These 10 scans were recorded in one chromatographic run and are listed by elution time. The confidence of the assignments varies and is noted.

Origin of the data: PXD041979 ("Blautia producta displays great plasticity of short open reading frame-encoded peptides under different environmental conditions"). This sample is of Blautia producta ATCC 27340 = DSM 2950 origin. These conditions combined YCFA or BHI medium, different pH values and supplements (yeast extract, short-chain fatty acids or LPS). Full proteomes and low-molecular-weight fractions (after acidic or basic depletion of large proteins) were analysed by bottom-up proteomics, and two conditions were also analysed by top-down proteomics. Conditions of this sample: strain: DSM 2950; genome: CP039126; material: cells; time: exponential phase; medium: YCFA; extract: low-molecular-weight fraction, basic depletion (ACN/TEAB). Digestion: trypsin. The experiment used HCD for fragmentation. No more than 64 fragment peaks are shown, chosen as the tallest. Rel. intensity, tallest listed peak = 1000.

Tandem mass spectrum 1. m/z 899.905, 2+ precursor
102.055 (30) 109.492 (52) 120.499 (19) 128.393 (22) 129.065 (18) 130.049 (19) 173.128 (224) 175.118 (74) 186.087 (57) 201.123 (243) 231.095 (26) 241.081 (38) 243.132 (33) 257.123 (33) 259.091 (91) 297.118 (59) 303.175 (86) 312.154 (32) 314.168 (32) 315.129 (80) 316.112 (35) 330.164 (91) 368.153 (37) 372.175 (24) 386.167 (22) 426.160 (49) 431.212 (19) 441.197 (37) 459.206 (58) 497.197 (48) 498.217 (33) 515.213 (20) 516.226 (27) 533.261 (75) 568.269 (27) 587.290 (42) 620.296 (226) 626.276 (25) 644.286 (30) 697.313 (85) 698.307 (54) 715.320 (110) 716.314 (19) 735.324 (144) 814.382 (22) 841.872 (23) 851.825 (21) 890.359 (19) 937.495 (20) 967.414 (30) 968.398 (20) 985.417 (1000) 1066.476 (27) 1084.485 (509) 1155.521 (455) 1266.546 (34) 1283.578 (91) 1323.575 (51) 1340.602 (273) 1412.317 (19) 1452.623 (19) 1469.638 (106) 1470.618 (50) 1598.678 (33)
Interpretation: SLEEGQAVSYDSTEGAR, likely
Measured neutral mass: 1797.795 Da
Fragment matches: 102.055 -> imm. E, 129.065 -> internal-GA, 173.128 -> a2, 175.118 -> y1, 186.087 -> internal-GQ, 201.123 -> b2, 231.095 -> internal-TE, 241.081 -> internal-EE-H2O, 243.132 -> internal-LE, 257.123 -> internal-GQA, 259.091 -> internal-EE, 297.118 -> internal-EGQ-H2O, 303.175 -> y3, 312.154 -> b3-H2O, 315.129 -> internal-EGQ, 316.112 -> internal-EEG, 330.164 -> b3, 372.175 -> internal-LEE, 386.167 -> internal-EGQA, 431.212 -> a4, 441.197 -> b4-H2O, 459.206 -> b4, 498.217 -> b5-H2O, 516.226 -> b5, 533.261 -> y5, 620.296 -> y6, 626.276 -> b6-H2O, 644.286 -> b6, 697.313 -> b7-H2O, 715.320 -> b7, 735.324 -> y7, 814.382 -> b8, 967.414 -> y9-H2O, 968.398 -> y9-NH3, 985.417 -> y9, 1066.476 -> y10-H2O, 1084.485 -> y10, 1155.521 -> y11, 1266.546 -> b12, 1283.578 -> y12, 1323.575 -> y13-NH3, 1340.602 -> y13, 1452.623 -> y14-NH3, 1469.638 -> y14, 1598.678 -> y15

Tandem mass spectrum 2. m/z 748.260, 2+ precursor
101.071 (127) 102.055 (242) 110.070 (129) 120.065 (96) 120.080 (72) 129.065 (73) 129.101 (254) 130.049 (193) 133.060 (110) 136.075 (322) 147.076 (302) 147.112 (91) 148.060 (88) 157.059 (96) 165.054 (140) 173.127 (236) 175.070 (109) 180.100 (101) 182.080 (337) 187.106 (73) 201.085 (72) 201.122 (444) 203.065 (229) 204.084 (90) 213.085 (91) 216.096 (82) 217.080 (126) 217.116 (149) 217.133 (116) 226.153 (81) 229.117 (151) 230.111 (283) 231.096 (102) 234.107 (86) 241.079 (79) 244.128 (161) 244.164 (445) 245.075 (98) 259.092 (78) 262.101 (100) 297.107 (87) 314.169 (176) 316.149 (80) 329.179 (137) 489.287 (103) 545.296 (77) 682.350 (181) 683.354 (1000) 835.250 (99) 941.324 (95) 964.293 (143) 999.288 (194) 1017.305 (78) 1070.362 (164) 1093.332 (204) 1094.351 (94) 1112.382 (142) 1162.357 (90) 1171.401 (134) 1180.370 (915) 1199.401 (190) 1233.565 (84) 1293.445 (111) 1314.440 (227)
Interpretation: SDISEEEEEEDY plus a sodium ion in place of a proton (+21.982 Da), site not determined, probable
Source protein: Fe-S cluster assembly scaffold protein NifU (nifU, A0ABX6JJR7)
Measured neutral mass: 1494.505 Da
Fragment matches: 102.055 -> imm. E, 136.075 -> imm. Y, 175.070 -> a2, 182.080 -> y1, 203.065 -> b2, 297.107 -> y2, 316.149 -> b3, 835.250 -> y6, 941.324 -> b8, 964.293 -> y7, 1070.362 -> b9, 1093.332 -> y8, 1162.357 -> y9-H2O, 1180.370 -> y9, 1199.401 -> b10, 1293.445 -> y10, 1314.440 -> b11

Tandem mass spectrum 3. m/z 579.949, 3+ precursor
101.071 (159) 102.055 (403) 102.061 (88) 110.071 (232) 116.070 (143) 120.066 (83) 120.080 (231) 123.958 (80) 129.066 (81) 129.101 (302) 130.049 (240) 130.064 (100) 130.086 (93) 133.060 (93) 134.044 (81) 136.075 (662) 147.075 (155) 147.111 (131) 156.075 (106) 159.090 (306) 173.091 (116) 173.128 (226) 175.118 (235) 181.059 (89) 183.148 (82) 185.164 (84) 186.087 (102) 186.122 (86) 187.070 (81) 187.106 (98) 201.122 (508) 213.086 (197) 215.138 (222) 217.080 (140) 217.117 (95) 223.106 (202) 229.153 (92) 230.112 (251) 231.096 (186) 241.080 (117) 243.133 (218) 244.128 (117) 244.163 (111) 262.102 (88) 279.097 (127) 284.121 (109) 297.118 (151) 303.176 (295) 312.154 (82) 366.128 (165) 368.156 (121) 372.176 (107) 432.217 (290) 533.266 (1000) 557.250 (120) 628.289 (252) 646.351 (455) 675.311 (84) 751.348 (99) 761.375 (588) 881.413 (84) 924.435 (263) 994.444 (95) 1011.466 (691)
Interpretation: LEEGQAVSYDLTEGAR, confident
Backbone bonds with an ion: 12 of 15
Source protein: Cold-shock protein (GXM18_07700, A0ABX6J5K1)
Measured neutral mass: 1736.825 Da
Residues whose order the peaks leave open: L1-E2, G4-Q5, G14-A15
Fragment matches: 101.071 -> imm. Q, 102.055 -> imm. E, 129.066 -> internal-GA, 136.075 -> imm. Y, 175.118 -> y1, 186.087 -> internal-GQ, 187.070 -> internal-EG, 187.106 -> internal-VS, 213.086 -> internal-TE-H2O, 215.138 -> a2, 231.096 -> internal-TE, 243.133 -> b2, 279.097 -> internal-YD, 303.176 -> y3, 366.128 -> internal-SYD, 372.176 -> b3, 432.217 -> y4, 533.266 -> y5, 557.250 -> b5, 628.289 -> b6, 646.351 -> y6, 675.311 -> y13-NH3 2+, 761.375 -> y7, 924.435 -> y8, 994.444 -> y9-NH3, 1011.466 -> y9

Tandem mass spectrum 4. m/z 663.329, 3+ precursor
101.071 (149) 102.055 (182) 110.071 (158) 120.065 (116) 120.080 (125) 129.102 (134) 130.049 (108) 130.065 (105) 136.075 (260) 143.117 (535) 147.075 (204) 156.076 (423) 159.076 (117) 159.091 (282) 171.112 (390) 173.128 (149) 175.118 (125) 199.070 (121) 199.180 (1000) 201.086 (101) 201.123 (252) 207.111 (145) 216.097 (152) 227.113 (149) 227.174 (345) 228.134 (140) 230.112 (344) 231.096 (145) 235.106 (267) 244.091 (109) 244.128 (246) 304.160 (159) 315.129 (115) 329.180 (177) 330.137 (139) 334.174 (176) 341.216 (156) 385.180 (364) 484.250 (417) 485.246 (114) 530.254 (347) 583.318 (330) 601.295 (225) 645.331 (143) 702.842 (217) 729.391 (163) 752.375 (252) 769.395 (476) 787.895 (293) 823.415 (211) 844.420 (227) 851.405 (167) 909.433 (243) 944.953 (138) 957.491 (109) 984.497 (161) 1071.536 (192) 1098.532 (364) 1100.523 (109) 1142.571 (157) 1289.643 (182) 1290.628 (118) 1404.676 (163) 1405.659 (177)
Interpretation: VAGN(deam)AAVDFANIDKAPEER, probable
Backbone bonds with an ion: 17 of 18
Source protein: Elongation factor Tu (tuf, A0ABX6J9Y3)
Measured neutral mass: 1986.965 Da
Residues whose order the peaks leave open: P16-E17
Fragment matches: 102.055 -> imm. E, 120.080 -> imm. F, 143.117 -> a2, 171.112 -> b2, 175.118 -> y1, 228.134 -> b3, 244.091 -> internal-AGN(deam), 304.160 -> y2, 315.129 -> internal-AGN(deam)A, 530.254 -> y4, 601.295 -> y5, 645.331 -> y11 2+, 702.842 -> y12 2+, 729.391 -> y6, 752.375 -> y13 2+, 769.395 -> b16-H2O 2+, 787.895 -> y14 2+, 823.415 -> y15 2+, 844.420 -> y7, 909.433 -> y17 2+, 944.953 -> y18 2+, 957.491 -> y8, 1071.536 -> y9, 1142.571 -> y10, 1289.643 -> y11, 1404.676 -> y12

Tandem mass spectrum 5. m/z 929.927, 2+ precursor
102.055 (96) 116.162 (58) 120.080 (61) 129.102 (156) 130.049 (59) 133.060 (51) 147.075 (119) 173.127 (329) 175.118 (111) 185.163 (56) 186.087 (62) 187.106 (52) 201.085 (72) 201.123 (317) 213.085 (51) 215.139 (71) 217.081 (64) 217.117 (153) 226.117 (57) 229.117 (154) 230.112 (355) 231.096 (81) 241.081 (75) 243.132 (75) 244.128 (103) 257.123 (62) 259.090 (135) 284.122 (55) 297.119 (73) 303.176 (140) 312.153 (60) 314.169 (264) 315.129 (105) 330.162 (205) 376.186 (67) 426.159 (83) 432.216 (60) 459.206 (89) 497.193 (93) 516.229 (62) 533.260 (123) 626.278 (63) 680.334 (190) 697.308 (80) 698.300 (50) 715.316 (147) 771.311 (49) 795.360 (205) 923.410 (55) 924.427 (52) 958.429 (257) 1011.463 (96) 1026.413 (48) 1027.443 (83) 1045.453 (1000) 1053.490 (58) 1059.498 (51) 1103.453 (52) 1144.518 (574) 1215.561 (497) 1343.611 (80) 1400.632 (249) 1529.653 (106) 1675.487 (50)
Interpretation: SLEEGQAVSYDFTEGAR, likely
Measured neutral mass: 1857.839 Da
Fragment matches: 102.055 -> imm. E, 120.080 -> imm. F, 173.127 -> a2, 175.118 -> y1, 186.087 -> internal-GQ, 187.106 -> internal-VS, 201.123 -> b2, 213.085 -> internal-TE-H2O, 215.139 -> internal-LE-CO, 231.096 -> internal-TE, 241.081 -> internal-EE-H2O, 243.132 -> internal-LE, 257.123 -> internal-GQA, 259.090 -> internal-EE, 297.119 -> internal-EGQ-H2O, 303.176 -> y3, 312.153 -> b3-H2O, 315.129 -> internal-EGQ, 330.162 -> b3, 432.216 -> y4, 459.206 -> b4, 516.229 -> b5, 533.260 -> y5, 626.278 -> b6-H2O, 680.334 -> y6, 697.308 -> b7-H2O, 698.300 -> b7-NH3, 715.316 -> b7, 795.360 -> y7, 958.429 -> y8, 1027.443 -> y9-H2O, 1045.453 -> y9, 1144.518 -> y10, 1215.561 -> y11, 1343.611 -> y12, 1400.632 -> y13

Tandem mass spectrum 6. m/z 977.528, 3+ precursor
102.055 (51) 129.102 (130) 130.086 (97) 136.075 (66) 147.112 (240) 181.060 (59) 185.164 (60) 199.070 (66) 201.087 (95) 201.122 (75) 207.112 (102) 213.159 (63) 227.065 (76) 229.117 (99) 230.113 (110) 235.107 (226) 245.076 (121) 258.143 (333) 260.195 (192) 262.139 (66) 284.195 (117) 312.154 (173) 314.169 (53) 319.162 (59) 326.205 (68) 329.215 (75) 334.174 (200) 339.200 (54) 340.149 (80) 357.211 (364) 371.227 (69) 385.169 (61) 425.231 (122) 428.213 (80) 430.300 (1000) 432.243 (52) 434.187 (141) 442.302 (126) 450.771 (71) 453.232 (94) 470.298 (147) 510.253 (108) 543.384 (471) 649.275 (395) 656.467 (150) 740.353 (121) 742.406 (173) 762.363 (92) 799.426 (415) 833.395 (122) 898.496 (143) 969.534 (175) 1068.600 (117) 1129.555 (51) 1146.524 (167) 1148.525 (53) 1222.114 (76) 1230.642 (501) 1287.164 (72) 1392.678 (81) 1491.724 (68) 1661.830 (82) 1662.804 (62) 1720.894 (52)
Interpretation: SGIVLPGQAQ(deam)EKPQQAEVVAVGPGGVIDGK with an M+1 precursor, unlikely; alternatively SGIVLPGQ(deam)AQEKPQQAEVVAVGPGGVIDGK with an M+1 precursor, unlikely; alternatively SGIVLPGQAQEKPQQ(deam)AEVVAVGPGGVIDGK with an M+1 precursor, unlikely; alternatively SGIVLPGQAQEKPQ(deam)QAEVVAVGPGGVIDGK with an M+1 precursor, unlikely
Source protein: Co-chaperonin GroES (groES, A0ABX6JC23)
Measured neutral mass: 2929.562 Da (M+1 peak)
Fragment matches for the leading candidate: 102.055 -> imm. E, 129.102 -> y1-H2O, 130.086 -> y1-NH3, 147.112 -> y1, 258.143 -> b3, 319.162 -> y3, 329.215 -> a4, 339.200 -> b4-H2O, 357.211 -> b4, 428.213 -> internal-QAEV, 432.243 -> y4, 442.302 -> a5, 470.298 -> b5, 742.406 -> y8, 799.426 -> y9, 898.496 -> y10, 969.534 -> y11, 1068.600 -> y12, 1222.114 -> y25-NH3 2+, 1230.642 -> y25 2+, 1287.164 -> y26 2+

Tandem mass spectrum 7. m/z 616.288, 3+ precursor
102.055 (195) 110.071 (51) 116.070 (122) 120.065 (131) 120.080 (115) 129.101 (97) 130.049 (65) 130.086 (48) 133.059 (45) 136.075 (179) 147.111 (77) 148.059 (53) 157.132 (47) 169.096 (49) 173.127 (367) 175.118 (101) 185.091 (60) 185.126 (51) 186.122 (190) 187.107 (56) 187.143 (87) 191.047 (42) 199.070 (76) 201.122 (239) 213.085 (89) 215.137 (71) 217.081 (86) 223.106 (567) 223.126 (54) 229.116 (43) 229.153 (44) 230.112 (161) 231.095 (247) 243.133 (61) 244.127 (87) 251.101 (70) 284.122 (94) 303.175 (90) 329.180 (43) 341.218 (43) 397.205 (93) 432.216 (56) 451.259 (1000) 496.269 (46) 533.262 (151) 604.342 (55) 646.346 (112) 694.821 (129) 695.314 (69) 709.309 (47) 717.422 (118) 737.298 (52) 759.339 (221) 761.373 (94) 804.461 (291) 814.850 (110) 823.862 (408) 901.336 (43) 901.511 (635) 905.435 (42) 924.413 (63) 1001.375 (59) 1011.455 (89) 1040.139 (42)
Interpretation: none found
Measured neutral mass: 1845.842 Da

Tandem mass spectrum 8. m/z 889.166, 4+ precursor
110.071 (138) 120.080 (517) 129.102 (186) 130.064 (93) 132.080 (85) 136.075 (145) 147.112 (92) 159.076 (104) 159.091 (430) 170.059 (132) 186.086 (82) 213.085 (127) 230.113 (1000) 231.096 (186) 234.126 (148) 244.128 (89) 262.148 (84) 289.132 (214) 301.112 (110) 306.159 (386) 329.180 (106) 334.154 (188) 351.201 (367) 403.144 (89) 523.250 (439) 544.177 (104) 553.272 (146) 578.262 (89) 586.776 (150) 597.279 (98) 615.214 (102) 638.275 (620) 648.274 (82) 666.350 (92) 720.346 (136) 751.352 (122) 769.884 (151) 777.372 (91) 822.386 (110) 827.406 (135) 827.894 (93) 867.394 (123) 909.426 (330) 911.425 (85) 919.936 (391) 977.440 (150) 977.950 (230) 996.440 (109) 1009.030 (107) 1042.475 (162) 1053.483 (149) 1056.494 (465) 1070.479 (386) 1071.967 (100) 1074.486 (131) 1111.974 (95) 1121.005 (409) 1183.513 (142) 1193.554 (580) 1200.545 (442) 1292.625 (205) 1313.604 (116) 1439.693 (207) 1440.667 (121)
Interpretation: WFNAEKGYGFITGEDGQDVFVHFSAIN(deam)GDGFK, confident
Backbone bonds with an ion: 22 of 31
Source protein: Cold-shock protein (GXM18_07700, A0ABX6J5K1)
Measured neutral mass: 3552.635 Da
Residues whose order the peaks leave open: W1-F2, N3-E5, K6-Y8, G13-E14, G16-Q17, G28-D29, G30-F31
Fragment matches: 110.071 -> imm. H, 120.080 -> imm. F, 129.102 -> y1-H2O, 136.075 -> imm. Y, 147.112 -> y1, 159.076 -> internal-TG, 159.091 -> imm. W, 186.086 -> internal-NA, 301.112 -> internal-DGQ, 306.159 -> a2, 329.180 -> internal-AEK, 334.154 -> b2, 351.201 -> y3, 403.144 -> internal-TGED, 523.250 -> y5, 597.279 -> y11 2+, 638.275 -> y6, 648.274 -> b5, 720.346 -> y13 2+, 751.352 -> y7, 769.884 -> y14 2+, 822.386 -> y8, 827.406 -> y15 2+, 909.426 -> y9, 911.425 -> b24 3+, 919.936 -> y17 2+, 977.440 -> y18 2+, 977.950 -> y18 2+ isotope, 996.440 -> b8, 1053.483 -> b9, 1056.494 -> y10, 1070.479 -> y20 2+, 1121.005 -> y21 2+, 1183.513 -> b10-NH3, 1193.554 -> y11, 1200.545 -> b10, 1292.625 -> y12, 1439.693 -> y13

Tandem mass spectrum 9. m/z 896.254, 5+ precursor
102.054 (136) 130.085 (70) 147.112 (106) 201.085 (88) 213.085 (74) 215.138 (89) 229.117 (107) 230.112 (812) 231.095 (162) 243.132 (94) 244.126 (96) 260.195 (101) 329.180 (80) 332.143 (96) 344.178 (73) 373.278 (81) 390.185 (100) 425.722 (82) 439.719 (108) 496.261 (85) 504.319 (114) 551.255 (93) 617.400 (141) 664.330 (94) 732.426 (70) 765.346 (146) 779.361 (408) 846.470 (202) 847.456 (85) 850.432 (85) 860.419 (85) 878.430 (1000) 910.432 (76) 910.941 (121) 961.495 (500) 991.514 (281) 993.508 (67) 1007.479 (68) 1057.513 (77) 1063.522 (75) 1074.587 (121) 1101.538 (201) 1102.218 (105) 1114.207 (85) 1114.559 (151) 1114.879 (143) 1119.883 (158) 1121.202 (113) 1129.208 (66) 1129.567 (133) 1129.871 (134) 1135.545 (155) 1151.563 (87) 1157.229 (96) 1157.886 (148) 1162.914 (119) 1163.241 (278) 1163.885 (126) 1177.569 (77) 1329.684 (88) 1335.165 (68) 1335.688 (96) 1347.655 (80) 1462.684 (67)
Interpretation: LGEHNIDVLEGNEQFINAAKIITHPNFN(deam)GN(deam)TLDNDIMLIK, likely; alternatively LGEHNIDVLEGNEQFINAAKIITHPN(deam)FN(deam)GNTLDNDIMLIK, unlikely
The doubt is over which residue is modified.
Measured neutral mass: 4476.234 Da
Fragment matches for the leading candidate: 102.054 -> imm. E, 130.085 -> y1-NH3, 147.112 -> y1, 215.138 -> internal-IT, 229.117 -> internal-ID, 243.132 -> internal-LE, 260.195 -> y2, 373.278 -> y3, 390.185 -> b7 2+, 439.719 -> b8 2+, 496.261 -> b9 2+, 504.319 -> y4, 551.255 -> b5, 617.400 -> y5, 664.330 -> b6, 732.426 -> y6, 779.361 -> b7, 846.470 -> y7, 850.432 -> a8, 860.419 -> b8-H2O, 878.430 -> b8, 910.941 -> y16 2+, 961.495 -> y8, 991.514 -> b9, 1074.587 -> y9, 1101.538 -> b30 3+, 1119.883 -> y30 3+, 1162.914 -> y31 3+, 1163.241 -> y31 3+ isotope, 1177.569 -> b11, 1329.684 -> y12-H2O, 1335.165 -> y24 2+, 1347.655 -> y36 3+, 1462.684 -> y13

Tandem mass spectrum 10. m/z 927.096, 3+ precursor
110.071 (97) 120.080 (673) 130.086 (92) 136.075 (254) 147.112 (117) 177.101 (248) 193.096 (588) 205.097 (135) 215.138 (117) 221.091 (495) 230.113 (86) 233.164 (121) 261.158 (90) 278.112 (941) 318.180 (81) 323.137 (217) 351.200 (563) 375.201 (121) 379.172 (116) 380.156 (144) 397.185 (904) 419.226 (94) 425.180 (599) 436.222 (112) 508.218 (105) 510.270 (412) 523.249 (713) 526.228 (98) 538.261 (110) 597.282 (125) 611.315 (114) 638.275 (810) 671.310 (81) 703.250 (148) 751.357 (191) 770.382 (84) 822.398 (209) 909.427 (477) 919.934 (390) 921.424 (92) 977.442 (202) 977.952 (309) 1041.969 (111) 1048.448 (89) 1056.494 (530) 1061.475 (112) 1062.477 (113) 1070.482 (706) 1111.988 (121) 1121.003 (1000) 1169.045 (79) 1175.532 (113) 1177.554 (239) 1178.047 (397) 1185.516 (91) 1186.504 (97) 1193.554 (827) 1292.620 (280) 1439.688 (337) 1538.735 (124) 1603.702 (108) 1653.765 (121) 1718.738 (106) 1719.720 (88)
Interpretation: GYGFITGEDGQDVFVHFSAIN(deam)GDGFK with an M+1 precursor, probable
Backbone bonds with an ion: 19 of 25
Source protein: Cold-shock protein (GXM18_07700, A0ABX6J5K1)
Measured neutral mass: 2778.266 Da (M+1 peak)
Residues whose order the peaks leave open: G1-Y2, G10-V13, G22-D23, G24-F25
Fragment matches: 110.071 -> imm. H, 120.080 -> imm. F, 130.086 -> y1-NH3, 136.075 -> imm. Y, 147.112 -> y1, 177.101 -> internal-GF-CO, 193.096 -> a2, 205.097 -> internal-GF, 215.138 -> internal-IT, 221.091 -> b2, 233.164 -> internal-FI-CO, 261.158 -> internal-FI, 278.112 -> b3, 318.180 -> internal-GFI, 351.200 -> y3, 397.185 -> a4, 419.226 -> internal-GFIT, 425.180 -> b4, 510.270 -> a5, 523.249 -> y5, 538.261 -> b5, 597.282 -> y11 2+, 638.275 -> y6, 751.357 -> y7, 822.398 -> y8, 909.427 -> y9, 919.934 -> y17 2+, 977.442 -> y18 2+, 977.952 -> y18 2+ isotope, 1041.969 -> y19 2+, 1056.494 -> y10, 1061.475 -> y20-H2O 2+, 1062.477 -> b20-NH3 2+, 1070.482 -> y20 2+, 1111.988 -> y21-H2O 2+, 1121.003 -> y21 2+, 1175.532 -> y11-H2O, 1177.554 -> y22 2+, 1178.047 -> y22 2+ isotope, 1193.554 -> y11, 1292.620 -> y12, 1439.688 -> y13